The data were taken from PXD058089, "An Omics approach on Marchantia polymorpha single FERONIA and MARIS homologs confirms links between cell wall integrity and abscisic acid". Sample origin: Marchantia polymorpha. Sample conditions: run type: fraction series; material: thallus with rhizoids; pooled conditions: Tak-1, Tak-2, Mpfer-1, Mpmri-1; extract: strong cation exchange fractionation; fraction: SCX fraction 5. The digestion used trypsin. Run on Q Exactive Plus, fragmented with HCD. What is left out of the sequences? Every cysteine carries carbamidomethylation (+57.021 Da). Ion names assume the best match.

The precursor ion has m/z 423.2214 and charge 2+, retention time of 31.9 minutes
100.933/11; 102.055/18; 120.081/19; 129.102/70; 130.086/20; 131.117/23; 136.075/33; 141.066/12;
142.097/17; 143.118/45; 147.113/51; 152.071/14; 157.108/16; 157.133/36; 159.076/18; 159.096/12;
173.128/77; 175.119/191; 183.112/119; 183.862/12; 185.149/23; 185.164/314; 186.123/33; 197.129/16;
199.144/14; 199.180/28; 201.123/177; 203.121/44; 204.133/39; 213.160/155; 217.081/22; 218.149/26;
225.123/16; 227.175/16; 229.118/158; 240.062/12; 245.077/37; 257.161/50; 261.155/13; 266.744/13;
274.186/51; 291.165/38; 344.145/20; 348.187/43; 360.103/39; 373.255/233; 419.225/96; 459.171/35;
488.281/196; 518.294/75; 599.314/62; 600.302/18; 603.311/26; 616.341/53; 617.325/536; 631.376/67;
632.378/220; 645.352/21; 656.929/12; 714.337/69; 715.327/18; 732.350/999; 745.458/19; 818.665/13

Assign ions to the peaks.
175.119 [y1], 274.186 [y2], 373.255 [y3], 488.281 [y4], 617.325 [y5], 732.350 [y6], 229.118 [b2], 157.108 [y1-H2O], 257.161 [y2-NH3], 599.314 [y5-H2O], 600.302 [y5-NH3], 714.337 [y6-H2O], 715.327 [y6-NH3], 201.123 [a2], 199.144 [internal-VV], 217.081 [internal-DE-CO], 245.077 [internal-DE], 344.145 [internal-EDV], 360.103 [internal-DED], 459.171 [internal-DEDV], 102.055 [Imm-E]

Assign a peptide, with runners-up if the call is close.
IDEDVVR
Est. probability: 99%
Likely also present: VIIVAGSGK/2 at m/z 422.27, with 147.113 [y1], 204.133 [y2], 213.160 [b2], 291.165 [y3], 348.187 [y4], 419.225 [y5], 518.294 [y6], 631.376 [y7]